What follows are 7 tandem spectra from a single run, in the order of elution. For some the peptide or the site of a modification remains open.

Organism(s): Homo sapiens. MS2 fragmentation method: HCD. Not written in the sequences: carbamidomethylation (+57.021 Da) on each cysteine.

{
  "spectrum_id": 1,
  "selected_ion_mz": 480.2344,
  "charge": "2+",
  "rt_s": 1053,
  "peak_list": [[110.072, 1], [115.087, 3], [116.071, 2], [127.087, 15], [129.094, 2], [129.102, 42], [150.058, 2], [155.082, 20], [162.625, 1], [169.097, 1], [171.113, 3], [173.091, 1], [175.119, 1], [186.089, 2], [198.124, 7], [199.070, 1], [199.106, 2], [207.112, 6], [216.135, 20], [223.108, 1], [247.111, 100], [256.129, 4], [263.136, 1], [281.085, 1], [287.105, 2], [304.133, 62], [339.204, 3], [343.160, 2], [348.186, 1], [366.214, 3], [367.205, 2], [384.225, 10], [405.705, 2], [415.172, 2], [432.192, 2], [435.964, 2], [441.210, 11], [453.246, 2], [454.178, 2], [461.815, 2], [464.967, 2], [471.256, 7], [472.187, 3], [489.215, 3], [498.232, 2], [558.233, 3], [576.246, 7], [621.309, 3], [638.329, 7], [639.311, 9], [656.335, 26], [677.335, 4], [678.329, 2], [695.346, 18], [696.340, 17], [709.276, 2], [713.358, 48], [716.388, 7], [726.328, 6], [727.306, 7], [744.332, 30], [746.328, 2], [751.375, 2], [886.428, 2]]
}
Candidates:
1. KSPASGQGPM [99%]
Annotated peaks:
| m/z | ion |
|---|---|
| 127.087 | internal GP-28 |
| 150.058 | y1 |
| 155.082 | internal GP |
| 169.097 | internal PA |
| 186.089 | internal GQ |
| 198.124 | b2-18 |
| 199.106 | b2-17 |
| 216.135 | b2 |
| 247.111 | y2 |
| 256.129 | b6-17^2 |
| 304.133 | y3 |
| 343.160 | internal SPAS |
| 366.214 | b4-18 |
| 384.225 | b4 |
| 405.705 | b9^2 |
| 432.192 | y4 |
| 441.210 | internal PASGQ |
| 453.246 | b5-18 |
| 471.256 | b5 |
| 472.187 | y5-17 |
| 489.215 | y5 |
| 498.232 | internal PASGQG |
| 558.233 | y6-18 |
| 576.246 | y6 |
| 638.329 | b7-18 |
| 639.311 | b7-17 |
| 656.335 | b7 |
| 695.346 | b8-18 |
| 713.358 | b8 |
| 726.328 | y8-18 |
| 727.306 | y8-17 |
| 744.332 | y8 |

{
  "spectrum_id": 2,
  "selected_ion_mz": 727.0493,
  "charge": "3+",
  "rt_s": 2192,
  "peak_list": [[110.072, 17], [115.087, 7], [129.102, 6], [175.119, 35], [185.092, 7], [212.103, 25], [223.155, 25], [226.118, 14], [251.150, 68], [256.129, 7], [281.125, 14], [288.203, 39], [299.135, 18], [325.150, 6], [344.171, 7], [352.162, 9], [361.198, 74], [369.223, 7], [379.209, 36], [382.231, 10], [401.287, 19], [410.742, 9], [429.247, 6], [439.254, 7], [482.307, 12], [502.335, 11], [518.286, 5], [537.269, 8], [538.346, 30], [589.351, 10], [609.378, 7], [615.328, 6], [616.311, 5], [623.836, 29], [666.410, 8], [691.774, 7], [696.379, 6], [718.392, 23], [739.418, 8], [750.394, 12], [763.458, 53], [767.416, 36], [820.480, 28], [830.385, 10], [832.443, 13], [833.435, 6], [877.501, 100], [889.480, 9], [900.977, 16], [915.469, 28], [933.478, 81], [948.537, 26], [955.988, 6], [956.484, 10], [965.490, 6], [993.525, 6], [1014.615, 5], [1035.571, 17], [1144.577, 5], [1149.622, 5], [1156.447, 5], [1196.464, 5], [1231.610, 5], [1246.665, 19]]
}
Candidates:
1. HLQPLEGGTPNSAGGPGAHILR [99%]
Annotated peaks:
| m/z | ion |
|---|---|
| 110.072 | imm H |
| 175.119 | y1 |
| 212.103 | internal PN |
| 223.155 | a2 |
| 226.118 | internal QP |
| 251.150 | b2 |
| 256.129 | internal GTP |
| 281.125 | internal PNS-18 |
| 288.203 | y2 |
| 299.135 | internal PNS |
| 361.198 | b3-18 |
| 379.209 | b3 |
| 382.231 | y7^2 |
| 401.287 | y3 |
| 410.742 | y8^2 |
| 439.254 | y9^2 |
| 518.286 | y11^2 |
| 538.346 | y4 |
| 589.351 | b5 |
| 609.378 | y5 |
| 615.328 | y13-17^2 |
| 616.311 | b12^2 |
| 623.836 | y13^2 |
| 666.410 | y6 |
| 718.392 | b6 |
| 763.458 | y7 |
| 820.480 | y8 |
| 877.501 | y9 |
| 900.977 | y19^2 |
| 915.469 | b9-18 |
| 933.478 | b9 |
| 948.537 | y10 |
| 955.988 | y20-18^2 |
| 956.484 | y20-17^2 |
| 1035.571 | y11 |
| 1144.577 | b11 |
| 1149.622 | y12 |
| 1231.610 | b12 |
| 1246.665 | y13 |

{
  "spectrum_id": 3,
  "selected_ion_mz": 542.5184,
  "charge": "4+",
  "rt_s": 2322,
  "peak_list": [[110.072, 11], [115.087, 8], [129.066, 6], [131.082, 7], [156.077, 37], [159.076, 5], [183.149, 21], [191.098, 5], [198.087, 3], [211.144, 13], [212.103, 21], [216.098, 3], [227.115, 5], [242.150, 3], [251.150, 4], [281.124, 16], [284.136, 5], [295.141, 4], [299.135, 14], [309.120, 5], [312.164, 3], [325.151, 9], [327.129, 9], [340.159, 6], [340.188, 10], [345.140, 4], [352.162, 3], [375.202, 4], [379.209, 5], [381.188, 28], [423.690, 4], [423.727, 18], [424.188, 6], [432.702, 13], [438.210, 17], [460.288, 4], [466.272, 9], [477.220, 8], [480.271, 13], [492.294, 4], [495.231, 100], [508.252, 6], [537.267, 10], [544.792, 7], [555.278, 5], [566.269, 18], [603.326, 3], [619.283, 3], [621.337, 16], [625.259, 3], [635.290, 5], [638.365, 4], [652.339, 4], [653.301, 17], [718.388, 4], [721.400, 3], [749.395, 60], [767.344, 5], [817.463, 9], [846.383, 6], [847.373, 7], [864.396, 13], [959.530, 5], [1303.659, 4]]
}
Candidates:
1. GAELHLQPLEGGTPNSAGGPGAH [99%]
Annotated peaks:
| m/z | ion |
|---|---|
| 110.072 | imm H |
| 129.066 | b2 |
| 131.082 | internal GT-28 |
| 156.077 | y1 |
| 159.076 | internal GT |
| 183.149 | internal PL-28 |
| 191.098 | y4^2 |
| 198.087 | internal GGT-18 |
| 211.144 | internal PL |
| 212.103 | internal PN |
| 216.098 | internal GGT |
| 227.115 | y2 |
| 242.150 | internal LQ |
| 251.150 | internal LH |
| 281.124 | internal PNS-18 |
| 284.136 | y3 |
| 299.135 | internal PNS |
| 340.188 | internal PLE |
| 345.140 | internal EGGT |
| 375.202 | b7^2 |
| 379.209 | internal HLQ |
| 381.188 | y4 |
| 423.727 | b8^2 |
| 424.188 | y10-17^2 |
| 432.702 | y10^2 |
| 438.210 | y5 |
| 480.271 | b9^2 |
| 492.294 | internal LHLQ |
| 495.231 | y6 |
| 508.252 | b5 |
| 544.792 | b10^2 |
| 555.278 | internal PLEGGT |
| 566.269 | y7 |
| 603.326 | b6-18 |
| 621.337 | b6 |
| 635.290 | y8-18 |
| 652.339 | b13^2 |
| 653.301 | y8 |
| 721.400 | a7 |
| 749.395 | b7 |
| 767.344 | y9 |
| 846.383 | y10-18 |
| 847.373 | y10-17 |
| 864.396 | y10 |
| 959.530 | b9 |
| 1303.659 | b13 |

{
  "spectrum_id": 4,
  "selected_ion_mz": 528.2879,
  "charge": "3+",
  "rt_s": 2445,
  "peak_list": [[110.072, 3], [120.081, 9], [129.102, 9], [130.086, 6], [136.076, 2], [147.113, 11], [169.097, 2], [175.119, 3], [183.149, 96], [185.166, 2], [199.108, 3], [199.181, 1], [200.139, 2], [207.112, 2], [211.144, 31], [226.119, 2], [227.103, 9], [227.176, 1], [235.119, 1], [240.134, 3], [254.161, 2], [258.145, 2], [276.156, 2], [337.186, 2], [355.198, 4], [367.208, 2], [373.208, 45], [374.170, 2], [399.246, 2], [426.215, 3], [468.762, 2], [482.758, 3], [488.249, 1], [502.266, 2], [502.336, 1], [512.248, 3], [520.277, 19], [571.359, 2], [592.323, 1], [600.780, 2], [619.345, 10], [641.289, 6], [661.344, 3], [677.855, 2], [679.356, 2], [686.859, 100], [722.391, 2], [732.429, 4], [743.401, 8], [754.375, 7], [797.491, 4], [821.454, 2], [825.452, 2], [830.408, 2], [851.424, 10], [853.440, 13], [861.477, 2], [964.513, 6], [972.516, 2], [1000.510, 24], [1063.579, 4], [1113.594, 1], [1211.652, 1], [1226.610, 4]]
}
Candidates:
1. PLPREEEIVFPEK [99%]
Annotated peaks:
| m/z | ion |
|---|---|
| 120.081 | imm F |
| 129.102 | y1-18 |
| 130.086 | y1-17 |
| 147.113 | y1 |
| 183.149 | a2 |
| 199.108 | internal PE-28 |
| 211.144 | b2 |
| 227.103 | internal PE |
| 254.161 | internal PR |
| 258.145 | y2-18 |
| 276.156 | y2 |
| 355.198 | y3-18 |
| 373.208 | y3 |
| 374.170 | internal FPE |
| 426.215 | b7^2 |
| 482.758 | b8^2 |
| 502.266 | y4-18 |
| 512.248 | internal PREE |
| 520.277 | y4 |
| 619.345 | y5 |
| 641.289 | internal PREEE |
| 677.855 | y11-18^2 |
| 686.859 | y11^2 |
| 722.391 | b6 |
| 732.429 | y6 |
| 743.401 | y12^2 |
| 754.375 | internal PREEEI |
| 851.424 | b7 |
| 861.477 | y7 |
| 964.513 | b8 |
| 1063.579 | b9 |

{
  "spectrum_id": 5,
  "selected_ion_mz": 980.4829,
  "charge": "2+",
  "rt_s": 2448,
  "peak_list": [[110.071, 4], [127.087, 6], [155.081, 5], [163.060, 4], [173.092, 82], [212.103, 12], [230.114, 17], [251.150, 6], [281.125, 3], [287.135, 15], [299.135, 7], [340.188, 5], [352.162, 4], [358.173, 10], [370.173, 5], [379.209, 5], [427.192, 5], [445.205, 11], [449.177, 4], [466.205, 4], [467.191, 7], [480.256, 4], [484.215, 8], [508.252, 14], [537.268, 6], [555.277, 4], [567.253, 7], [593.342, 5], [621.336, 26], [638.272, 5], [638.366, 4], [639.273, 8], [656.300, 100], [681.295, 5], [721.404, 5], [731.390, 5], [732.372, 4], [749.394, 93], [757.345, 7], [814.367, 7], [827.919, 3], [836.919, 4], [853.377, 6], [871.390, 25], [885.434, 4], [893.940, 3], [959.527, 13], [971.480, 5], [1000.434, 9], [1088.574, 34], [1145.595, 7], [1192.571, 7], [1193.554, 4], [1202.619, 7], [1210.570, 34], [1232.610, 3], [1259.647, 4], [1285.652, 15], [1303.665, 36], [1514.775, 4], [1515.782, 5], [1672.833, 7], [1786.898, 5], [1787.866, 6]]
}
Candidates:
1. GAELHLQPLEGGTPNSAGGPG selected as M+1 [90%]
Annotated peaks:
| m/z | ion |
|---|---|
| 110.071 | imm H |
| 155.081 | y2-18 |
| 173.092 | y2 |
| 212.103 | y3-18 |
| 230.114 | y3 |
| 251.150 | internal LH |
| 281.125 | internal PNS-18 |
| 287.135 | y4 |
| 299.135 | internal PNS |
| 340.188 | internal PLE |
| 358.173 | y5 |
| 370.173 | internal GTPN |
| 379.209 | internal HLQ |
| 427.192 | y6-18 |
| 445.205 | y6 |
| 480.256 | a5 |
| 484.215 | internal PNSAGG |
| 508.252 | b5 |
| 555.277 | internal PLEGGT |
| 593.342 | a6 |
| 621.336 | b6 |
| 639.273 | y8-17 |
| 656.300 | y8 |
| 721.404 | a7 |
| 731.390 | b7-18 |
| 732.372 | b7-17 |
| 749.394 | b7 |
| 757.345 | y9 |
| 814.367 | y10 |
| 827.919 | b17-18^2 |
| 836.919 | b17^2 |
| 853.377 | y11-18 |
| 871.390 | y11 |
| 885.434 | b19-17^2 |
| 893.940 | b19^2 |
| 959.527 | b9 |
| 1000.434 | y12 |
| 1088.574 | b10 |
| 1145.595 | b11 |
| 1193.554 | y14-17 |
| 1202.619 | b12 |
| 1210.570 | y14 |
| 1285.652 | b13-18 |
| 1303.665 | b13 |
| 1672.833 | b17 |

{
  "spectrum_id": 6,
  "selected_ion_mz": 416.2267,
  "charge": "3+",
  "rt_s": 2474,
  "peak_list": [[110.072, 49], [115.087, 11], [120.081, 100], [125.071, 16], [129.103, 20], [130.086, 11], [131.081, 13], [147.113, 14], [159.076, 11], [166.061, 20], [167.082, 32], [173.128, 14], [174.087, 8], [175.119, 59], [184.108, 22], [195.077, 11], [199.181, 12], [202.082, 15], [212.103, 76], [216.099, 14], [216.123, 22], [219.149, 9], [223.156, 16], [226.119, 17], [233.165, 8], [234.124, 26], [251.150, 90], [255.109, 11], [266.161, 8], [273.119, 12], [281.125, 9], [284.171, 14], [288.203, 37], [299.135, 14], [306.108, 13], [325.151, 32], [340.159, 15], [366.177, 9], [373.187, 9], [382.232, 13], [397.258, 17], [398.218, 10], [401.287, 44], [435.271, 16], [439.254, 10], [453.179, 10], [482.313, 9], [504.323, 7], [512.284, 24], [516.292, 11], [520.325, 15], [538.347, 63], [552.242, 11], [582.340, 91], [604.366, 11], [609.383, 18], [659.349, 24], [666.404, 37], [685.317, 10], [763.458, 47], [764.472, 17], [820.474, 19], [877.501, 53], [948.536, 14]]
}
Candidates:
1. PNSAGGPGAHILR [99%]
Annotated peaks:
| m/z | ion |
|---|---|
| 110.072 | imm H |
| 175.119 | y1 |
| 184.108 | a2 |
| 195.077 | b2-17 |
| 212.103 | b2 |
| 216.099 | internal SAG |
| 226.119 | internal PGA |
| 255.109 | internal NSA-18 |
| 273.119 | internal NSA |
| 281.125 | b3-18 |
| 288.203 | y2 |
| 299.135 | b3 |
| 382.232 | y7^2 |
| 401.287 | y3 |
| 435.271 | internal AHIL |
| 439.254 | y9^2 |
| 538.347 | y4 |
| 609.383 | y5 |
| 666.404 | y6 |
| 763.458 | y7 |
| 820.474 | y8 |
| 877.501 | y9 |
| 948.536 | y10 |

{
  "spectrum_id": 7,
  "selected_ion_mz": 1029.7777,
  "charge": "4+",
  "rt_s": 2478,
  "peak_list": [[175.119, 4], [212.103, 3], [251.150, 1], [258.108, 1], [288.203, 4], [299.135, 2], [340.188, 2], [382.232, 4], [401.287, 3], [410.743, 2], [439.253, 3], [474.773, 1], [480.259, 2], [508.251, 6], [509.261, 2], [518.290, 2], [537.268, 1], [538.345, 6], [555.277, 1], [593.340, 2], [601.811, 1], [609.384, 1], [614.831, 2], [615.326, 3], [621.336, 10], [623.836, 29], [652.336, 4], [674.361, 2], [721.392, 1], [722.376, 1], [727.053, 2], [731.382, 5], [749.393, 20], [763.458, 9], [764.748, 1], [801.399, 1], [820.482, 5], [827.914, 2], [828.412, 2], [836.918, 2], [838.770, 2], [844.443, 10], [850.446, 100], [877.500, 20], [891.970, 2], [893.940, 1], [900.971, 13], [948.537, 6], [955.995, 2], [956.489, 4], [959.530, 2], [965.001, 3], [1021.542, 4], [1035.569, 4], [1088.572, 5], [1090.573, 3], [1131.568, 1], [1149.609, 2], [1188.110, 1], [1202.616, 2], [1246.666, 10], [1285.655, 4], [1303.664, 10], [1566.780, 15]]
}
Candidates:
1. HWDGGALLGVLQYRGAELHLQPLEGGTPNSAGGPGAHILR selected as M+1 [50%]
2. HWDGGALLGVLQ(deam)YRGAELHLQPLEGGTPNSAGGPGAHILR [35%]
Annotated peaks for the leading candidate:
| m/z | ion |
|---|---|
| 175.119 | y1 |
| 212.103 | internal PN |
| 251.150 | internal LH |
| 258.108 | internal GAE |
| 288.203 | y2 |
| 299.135 | internal PNS |
| 340.188 | internal PLE |
| 382.232 | y7^2 |
| 401.287 | y3 |
| 410.743 | y8^2 |
| 439.253 | y9^2 |
| 474.773 | y10^2 |
| 518.290 | y11^2 |
| 538.345 | y4 |
| 555.277 | internal PLEGGT |
| 609.384 | y5 |
| 614.831 | y13-18^2 |
| 615.326 | b12-18^2 |
| 623.836 | y13^2 |
| 674.361 | y14^2 |
| 722.376 | y16-18^2 |
| 727.053 | y22^3 |
| 731.382 | y16^2 |
| 763.458 | y7 |
| 764.748 | y23^3 |
| 820.482 | y8 |
| 850.446 | y26^3 |
| 877.500 | y9 |
| 891.970 | y19-18^2 |
| 900.971 | y19^2 |
| 948.537 | y10 |
| 955.995 | y20-18^2 |
| 956.489 | y20-17^2 |
| 965.001 | y20^2 |
| 1021.542 | y21^2 |
| 1035.569 | y11 |
| 1149.609 | y12 |
| 1202.616 | y24-17^2 |
| 1246.666 | y13 |